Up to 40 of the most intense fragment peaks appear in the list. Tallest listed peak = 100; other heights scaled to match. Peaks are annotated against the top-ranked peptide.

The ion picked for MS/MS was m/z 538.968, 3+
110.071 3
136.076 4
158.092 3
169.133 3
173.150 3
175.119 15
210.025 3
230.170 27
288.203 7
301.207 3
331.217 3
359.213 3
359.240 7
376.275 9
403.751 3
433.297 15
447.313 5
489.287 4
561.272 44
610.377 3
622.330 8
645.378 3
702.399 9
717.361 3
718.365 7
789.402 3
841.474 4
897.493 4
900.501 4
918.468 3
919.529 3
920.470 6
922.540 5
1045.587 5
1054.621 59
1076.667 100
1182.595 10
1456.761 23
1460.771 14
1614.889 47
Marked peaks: y1 +K(tmt) (376.275), y2 +G (433.297), y4 +PD (645.378), y5 +G (702.399), y8 +PVR (1054.621), b1 +(tmt)-E (359.213), b3 +SD (561.272), b9 (1182.595), y6-NH3 (841.474), a1 (331.217), parent (1614.889), int(PVRGPD) (622.330), intact tag (230.170)
Candidate peptides:
- (tmt)-ESDPVRGPDGK(tmt) (prob. 99%)
Mods: a TMT 6/10/11-plex tag on the N-terminus and a TMT 6/10/11-plex tag on K11 | Calculated monoisotopic mass: 1613.8779 Da | Intensity explained: 50% | Backbone bonds with an ion: 6 of 10 | Protein: Serine protease inhibitor Kazal-type 5 (SPINK5, Q9NQ38) | Species: Homo sapiens

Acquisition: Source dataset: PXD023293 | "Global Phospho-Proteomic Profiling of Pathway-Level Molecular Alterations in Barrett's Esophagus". Taxonomy: Homo sapiens. Cleavage enzyme: trypsin. MS used: Q Exactive HF-X. The software merged each recognised isotope cluster into one peak at charge 1.